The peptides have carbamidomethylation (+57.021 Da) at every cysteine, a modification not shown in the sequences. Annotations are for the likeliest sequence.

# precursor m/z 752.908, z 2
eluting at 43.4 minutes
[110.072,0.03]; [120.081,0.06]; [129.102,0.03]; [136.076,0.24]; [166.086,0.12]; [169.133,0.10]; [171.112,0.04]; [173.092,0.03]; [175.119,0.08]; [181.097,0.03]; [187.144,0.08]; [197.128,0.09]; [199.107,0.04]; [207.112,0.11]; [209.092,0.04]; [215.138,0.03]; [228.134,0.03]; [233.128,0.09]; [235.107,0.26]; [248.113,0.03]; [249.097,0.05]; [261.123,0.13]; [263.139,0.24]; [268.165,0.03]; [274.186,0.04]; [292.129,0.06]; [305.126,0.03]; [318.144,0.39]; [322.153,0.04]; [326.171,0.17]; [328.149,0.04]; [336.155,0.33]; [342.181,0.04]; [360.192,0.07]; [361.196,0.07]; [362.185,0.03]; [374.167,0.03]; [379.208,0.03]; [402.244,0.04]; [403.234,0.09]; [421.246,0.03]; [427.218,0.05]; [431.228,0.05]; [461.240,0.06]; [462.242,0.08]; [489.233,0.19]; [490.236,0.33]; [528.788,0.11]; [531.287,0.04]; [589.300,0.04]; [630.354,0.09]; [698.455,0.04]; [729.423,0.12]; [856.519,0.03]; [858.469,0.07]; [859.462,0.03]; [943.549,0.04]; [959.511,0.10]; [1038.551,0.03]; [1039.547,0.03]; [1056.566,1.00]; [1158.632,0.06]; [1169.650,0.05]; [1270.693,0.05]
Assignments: 136.076 is imm(Y), 171.112 is int PT-CO, 173.092 is int AT, 175.119 is y1, 181.097 is int PT-H2O, 187.144 is int TL-CO, 197.128 is int TL-H2O, 199.107 is int PT, 207.112 is a2, 215.138 is int TL, 228.134 is int QV, 235.107 is b2, 274.186 is y2, 318.144 is b3-H2O, 328.149 is int PTE, 336.155 is b3, 402.244 is y3, 427.218 is int PTEV, 431.228 is b4-H2O, 528.788 is y9++, 531.287 is y4, 630.354 is y5, 729.423 is y6, 858.469 is y7, 959.511 is y8, 1038.551 is y9-H2O, 1039.547 is y9-NH3, 1056.566 is y9, 1169.650 is y10, 1270.693 is y11
Putative IDs:
1. YATLPTEVVEQVR, 0.99
Mods: none; Molecular formula: C67H109N17O22; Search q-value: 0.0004; Neutral mass: 1503.801 Da; Peptide ends: one end was not made by the enzyme; Order not shown by the fragments: Y1-A2

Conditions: Proteolysis: trypsin. Instrument: Q Exactive, HCD.